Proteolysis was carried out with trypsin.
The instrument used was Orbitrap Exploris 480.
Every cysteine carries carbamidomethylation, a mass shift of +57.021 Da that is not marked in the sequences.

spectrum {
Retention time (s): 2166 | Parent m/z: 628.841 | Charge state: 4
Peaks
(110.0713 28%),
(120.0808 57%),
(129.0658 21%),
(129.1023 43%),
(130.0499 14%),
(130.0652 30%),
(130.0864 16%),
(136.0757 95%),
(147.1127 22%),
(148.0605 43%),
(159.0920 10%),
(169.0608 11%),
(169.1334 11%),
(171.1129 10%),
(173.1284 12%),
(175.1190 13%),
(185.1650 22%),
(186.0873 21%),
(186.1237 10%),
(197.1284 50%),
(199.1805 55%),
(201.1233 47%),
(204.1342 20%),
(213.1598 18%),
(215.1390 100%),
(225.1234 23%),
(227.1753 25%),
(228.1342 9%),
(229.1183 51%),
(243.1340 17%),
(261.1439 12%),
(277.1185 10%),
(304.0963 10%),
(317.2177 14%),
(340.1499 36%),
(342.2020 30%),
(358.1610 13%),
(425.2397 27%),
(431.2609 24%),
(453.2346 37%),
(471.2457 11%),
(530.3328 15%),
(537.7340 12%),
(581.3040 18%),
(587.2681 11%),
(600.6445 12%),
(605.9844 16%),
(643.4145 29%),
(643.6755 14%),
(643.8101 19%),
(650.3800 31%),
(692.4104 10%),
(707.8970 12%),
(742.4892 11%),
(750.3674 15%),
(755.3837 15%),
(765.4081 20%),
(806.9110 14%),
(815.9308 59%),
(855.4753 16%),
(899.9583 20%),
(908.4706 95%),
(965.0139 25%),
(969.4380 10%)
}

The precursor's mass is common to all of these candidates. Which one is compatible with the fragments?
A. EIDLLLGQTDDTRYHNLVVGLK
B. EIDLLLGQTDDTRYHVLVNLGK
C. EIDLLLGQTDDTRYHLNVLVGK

Answer: B

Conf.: firm
Assignments:
110.0713 → imm. H
129.1023 → y1-H2O
130.0864 → y1-NH3
136.0757 → imm. Y
147.1127 → y1
171.1129 → internal-LG
185.1650 → internal-VL-CO
186.0873 → internal-GQ
186.1237 → y2-H2O
199.1805 → internal-LL-CO
201.1233 → internal-ID-CO
204.1342 → y2
213.1598 → internal-VL
215.1390 → a2
225.1234 → b2-H2O
227.1753 → internal-LL
228.1342 → internal-NL
229.1183 → internal-ID
243.1340 → b2
317.2177 → y3
340.1499 → b3-H2O
342.2020 → internal-IDL
358.1610 → b3
431.2609 → y4
453.2346 → b4-H2O
471.2457 → b4
530.3328 → y5
605.9844 → y16 3+
643.4145 → y6
643.6755 → y17 3+
650.3800 → y11 2+
707.8970 → y12 2+
742.4892 → y7
765.4081 → y13 2+
815.9308 → y14 2+
899.9583 → y16-NH3 2+
908.4706 → y16 2+
965.0139 → y17 2+